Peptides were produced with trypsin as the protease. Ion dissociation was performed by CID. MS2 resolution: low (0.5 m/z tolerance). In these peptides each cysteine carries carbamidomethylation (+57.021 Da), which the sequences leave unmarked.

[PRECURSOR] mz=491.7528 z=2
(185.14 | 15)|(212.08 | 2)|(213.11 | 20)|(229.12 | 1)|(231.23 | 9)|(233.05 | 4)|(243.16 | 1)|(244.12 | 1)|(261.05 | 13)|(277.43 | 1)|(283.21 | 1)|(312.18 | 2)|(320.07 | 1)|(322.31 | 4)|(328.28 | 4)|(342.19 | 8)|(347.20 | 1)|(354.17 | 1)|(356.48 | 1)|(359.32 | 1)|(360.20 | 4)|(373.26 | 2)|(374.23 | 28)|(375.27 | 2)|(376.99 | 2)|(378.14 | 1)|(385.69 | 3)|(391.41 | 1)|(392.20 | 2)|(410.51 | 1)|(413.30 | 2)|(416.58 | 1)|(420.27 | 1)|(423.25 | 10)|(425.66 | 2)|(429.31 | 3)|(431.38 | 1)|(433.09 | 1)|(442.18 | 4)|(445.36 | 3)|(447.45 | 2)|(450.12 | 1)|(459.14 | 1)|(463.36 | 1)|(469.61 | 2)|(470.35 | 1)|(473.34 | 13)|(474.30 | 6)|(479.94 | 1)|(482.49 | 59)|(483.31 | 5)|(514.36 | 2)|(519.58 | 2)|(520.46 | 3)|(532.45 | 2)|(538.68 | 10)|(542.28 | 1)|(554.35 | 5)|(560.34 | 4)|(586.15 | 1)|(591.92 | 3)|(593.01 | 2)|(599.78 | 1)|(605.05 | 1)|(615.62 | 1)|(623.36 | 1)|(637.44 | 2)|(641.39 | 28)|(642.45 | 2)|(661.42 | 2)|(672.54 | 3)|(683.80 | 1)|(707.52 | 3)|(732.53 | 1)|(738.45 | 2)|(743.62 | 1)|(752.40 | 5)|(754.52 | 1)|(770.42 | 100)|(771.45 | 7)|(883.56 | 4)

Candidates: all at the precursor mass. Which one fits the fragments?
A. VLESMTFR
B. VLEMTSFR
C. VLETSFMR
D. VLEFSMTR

Answer: A

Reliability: high, 99%
Peak identities: 770.42 = y6 | 482.49 = p-H2O++ | 641.39 = y5 | 213.11 = b2 | 185.14 = a2 | 423.25 = y3 | 342.19 = b3 | 771.45 = y6 iso1 | 554.35 = y4 | 752.40 = y6-H2O | 560.34 = b5 | 883.56 = y7 | 322.31 = y2 | 429.31 = b4 | 642.45 = y5 iso1